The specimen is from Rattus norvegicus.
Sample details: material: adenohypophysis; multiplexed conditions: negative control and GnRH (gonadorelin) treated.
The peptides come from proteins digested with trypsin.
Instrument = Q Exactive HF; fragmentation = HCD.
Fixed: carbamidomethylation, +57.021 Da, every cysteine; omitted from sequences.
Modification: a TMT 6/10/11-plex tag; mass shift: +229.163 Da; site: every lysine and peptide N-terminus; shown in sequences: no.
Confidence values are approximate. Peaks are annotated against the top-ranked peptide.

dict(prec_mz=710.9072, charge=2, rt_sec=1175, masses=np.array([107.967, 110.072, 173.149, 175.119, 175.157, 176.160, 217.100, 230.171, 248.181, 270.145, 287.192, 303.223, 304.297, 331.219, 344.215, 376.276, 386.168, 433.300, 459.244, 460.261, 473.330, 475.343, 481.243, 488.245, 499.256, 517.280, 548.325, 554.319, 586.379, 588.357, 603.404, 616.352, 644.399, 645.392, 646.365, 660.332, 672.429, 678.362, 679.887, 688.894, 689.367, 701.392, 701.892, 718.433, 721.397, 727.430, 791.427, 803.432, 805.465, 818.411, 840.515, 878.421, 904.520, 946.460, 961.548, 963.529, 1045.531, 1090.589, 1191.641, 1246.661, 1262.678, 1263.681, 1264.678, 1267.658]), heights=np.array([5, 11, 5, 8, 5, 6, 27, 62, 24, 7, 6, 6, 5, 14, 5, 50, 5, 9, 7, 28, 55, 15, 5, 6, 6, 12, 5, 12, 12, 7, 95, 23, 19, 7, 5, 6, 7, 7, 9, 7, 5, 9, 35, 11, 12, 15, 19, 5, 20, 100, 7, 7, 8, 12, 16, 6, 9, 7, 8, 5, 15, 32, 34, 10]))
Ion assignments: b6 (818.411) | y3 (603.404) | tag ion (230.171) | y1 (376.276) | parent-H2O++ (701.892) | b2 (460.261) | b4 (616.352) | y5 (805.465) | y7 (961.548) | y2 (475.343) | b1 (331.219) | b3 (517.280) | y3-NH3 (586.379) | b7 (946.460) | y4 (718.433) | y4-NH3 (701.392) | b8 (1045.531) | y6 (904.520) | y8 (1090.589) | a4 (588.357) | a1 (303.223)
Possible peptides:
#1 TEGVSN(deam)QVK | 99%
Modified residues: deamidation on N6; Formula: C55[13C]8H107N13[15N]2O21; Precursor mass error: +1.6 ppm; Matched intensity: 54%; Backbone bonds with an ion: 8 of 8; Protein's organism: Rattus norvegicus; Observed mass: 1419.800 Da